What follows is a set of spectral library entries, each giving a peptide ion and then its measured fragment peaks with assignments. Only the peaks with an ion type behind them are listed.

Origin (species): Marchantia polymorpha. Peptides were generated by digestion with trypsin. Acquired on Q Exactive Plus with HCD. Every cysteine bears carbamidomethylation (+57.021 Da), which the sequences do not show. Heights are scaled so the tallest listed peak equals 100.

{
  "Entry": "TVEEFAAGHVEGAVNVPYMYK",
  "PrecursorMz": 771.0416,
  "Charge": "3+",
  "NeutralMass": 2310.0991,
  "data": [[102.055,3,"Imm-E"],[110.071,3,"Imm-H"],[120.081,7,"Imm-F"],[129.102,7,"y1-H2O"],[130.086,2,"y1-NH3"],[136.076,5,"Imm-Y"],[147.113,5,"y1"],[173.128,100,"a2"],[183.113,2,"b2-H2O"],[186.123,2,"int. VN-CO"],[195.088,1,"int. GH"],[201.123,35,"b2"],[214.119,2,"int. VN"],[229.118,2,"int. VE"],[231.097,3,"int. EE-CO"],[233.128,3,"int. PY-CO"],[241.081,3,"int. EE-H2O"],[259.091,6,"int. EE"],[261.123,7,"int. PY"],[266.124,2,"int. AGH"],[294.154,1,"int. GHV"],[310.175,8,"y2"],[330.166,5,"b3"],[337.161,1,"int. AAGH"],[388.150,3,"int. EEF-H2O"],[392.163,5,"int. PYM"],[406.160,2,"int. EEF"],[423.199,2,"int. GHVE"],[441.216,6,"y3"],[459.206,3,"b4"],[555.227,2,"int. PYMY"],[604.276,2,"y4"],[701.332,36,"y5"],[753.871,4,"y13²⁺"],[782.385,4,"y14²⁺"],[800.398,4,"y6"],[817.900,4,"y15²⁺"],[853.420,6,"y16²⁺"],[914.440,8,"y7"],[926.953,6,"y17²⁺"],[927.456,8,"y17²⁺ isotope"],[982.468,2,"y18-H2O²⁺"],[991.479,5,"y18²⁺"],[1013.513,4,"y8"],[1046.992,6,"y19-H2O²⁺"],[1055.998,19,"y19²⁺"],[1084.535,2,"y9"],[1141.570,7,"y10"],[1270.614,9,"y11"],[1298.602,2,"b13"],[1369.676,5,"y12"]]
}
Confidence: 0.99

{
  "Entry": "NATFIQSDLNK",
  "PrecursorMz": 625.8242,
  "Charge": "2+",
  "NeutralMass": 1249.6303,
  "data": [[101.072,15,"Imm-Q"],[120.081,51,"Imm-F"],[129.102,80,"y1-H2O"],[130.086,30,"y1-NH3"],[147.113,100,"y1"],[158.092,66,"a2"],[186.087,60,"b2"],[244.129,8,"y2-NH3"],[261.156,28,"y2"],[269.124,43,"b3-H2O"],[270.107,14,"b3-NH3"],[287.134,19,"b3"],[374.242,10,"y3"],[416.195,14,"b4-H2O"],[489.265,10,"y4"],[576.293,44,"y5"],[686.346,11,"y6-H2O"],[687.332,17,"y6-NH3"],[704.358,31,"y6"],[817.436,56,"y7"],[964.509,44,"y8"],[1048.529,9,"y9-NH3"],[1065.553,36,"y9"]]
}
Confidence: 0.99

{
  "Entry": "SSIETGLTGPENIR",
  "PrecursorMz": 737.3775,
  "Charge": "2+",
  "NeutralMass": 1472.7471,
  "data": [[102.055,9,"Imm-E"],[143.118,7,"int. GL-CO"],[171.113,6,"int. GL"],[173.128,15,"int. SI-CO"],[175.119,28,"y1"],[187.143,11,"int. LT-CO"],[201.123,18,"int. SI"],[215.138,16,"int. LT"],[243.133,18,"int. IE"],[270.144,41,"b3-H2O"],[288.154,10,"b3"],[399.190,6,"b4-H2O"],[402.245,8,"y3"],[417.197,14,"b4"],[500.234,8,"b5-H2O"],[557.255,9,"b6-H2O"],[575.260,6,"b6"],[628.342,31,"y5"],[685.361,100,"y6"],[768.400,6,"y7-H2O"],[786.408,99,"y7"],[899.491,25,"y8"],[956.517,64,"y9"],[1057.563,78,"y10"],[1186.604,39,"y11"]]
}
Confidence: 0.99

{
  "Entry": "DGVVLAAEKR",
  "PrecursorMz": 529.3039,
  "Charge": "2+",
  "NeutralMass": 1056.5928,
  "data": [[129.102,25,"int. GV-CO"],[157.097,2,"int. GV"],[171.149,3,"int. VV-CO"],[173.056,11,"b2"],[175.119,16,"y1"],[185.165,11,"int. VL-CO"],[199.144,2,"int. VV"],[213.159,5,"int. VL"],[244.129,28,"a3"],[256.166,3,"int. GVV"],[272.124,98,"b3"],[284.196,2,"int. VLA"],[287.668,5,"y5²⁺"],[303.214,25,"y2"],[343.197,4,"a4"],[344.211,14,"y6²⁺"],[353.181,2,"b4-H2O"],[371.192,25,"b4"],[385.207,4,"int. LAAE"],[393.744,30,"y7²⁺"],[400.221,2,"int. AAEK"],[432.257,6,"y3"],[443.277,4,"y8²⁺"],[456.281,4,"a5"],[471.791,5,"y9²⁺"],[484.275,5,"b5"],[503.293,28,"y4"],[555.316,2,"b6"],[557.305,3,"y5-NH3"],[574.330,85,"y5"],[670.384,3,"y6-NH3"],[687.414,100,"y6"],[786.482,68,"y7"]]
}
Confidence: 0.99

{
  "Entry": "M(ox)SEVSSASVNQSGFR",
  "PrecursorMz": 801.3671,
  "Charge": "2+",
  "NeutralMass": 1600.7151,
  "data": [[102.055,3,"Imm-E"],[120.048,2,"a1"],[171.076,5,"b2-CH4SO"],[175.119,8,"y1"],[201.123,3,"int. EV-CO"],[207.079,8,"a2"],[217.064,7,"b2-H2O"],[217.082,3,"int. SE"],[229.120,2,"int. EV"],[235.074,58,"b2"],[298.139,2,"int. SEV-H2O"],[300.118,7,"b3-CH4SO"],[316.152,4,"int. SEV"],[346.106,7,"b3-H2O"],[364.116,55,"b3"],[379.208,8,"y3"],[399.185,5,"b4-CH4SO"],[403.183,2,"int. SEVS"],[435.190,15,"a4"],[445.173,4,"b4-H2O"],[463.184,17,"b4"],[466.237,9,"y4"],[532.207,5,"b5-H2O"],[550.217,4,"b5"],[594.297,5,"y5"],[690.275,3,"b7-H2O"],[708.344,25,"y6"],[792.357,3,"precursor-H2O²⁺"],[792.849,3,"precursor-NH3²⁺"],[807.402,10,"y7"],[894.440,39,"y8"],[965.474,29,"y9"],[1034.501,3,"y10-H2O"],[1052.511,34,"y10"],[1121.539,4,"y11-H2O"],[1122.521,3,"y11-NH3"],[1139.541,100,"y11"],[1238.608,34,"y12"],[1367.662,10,"y13"],[1454.674,4,"y14"]]
}
Confidence: 0.99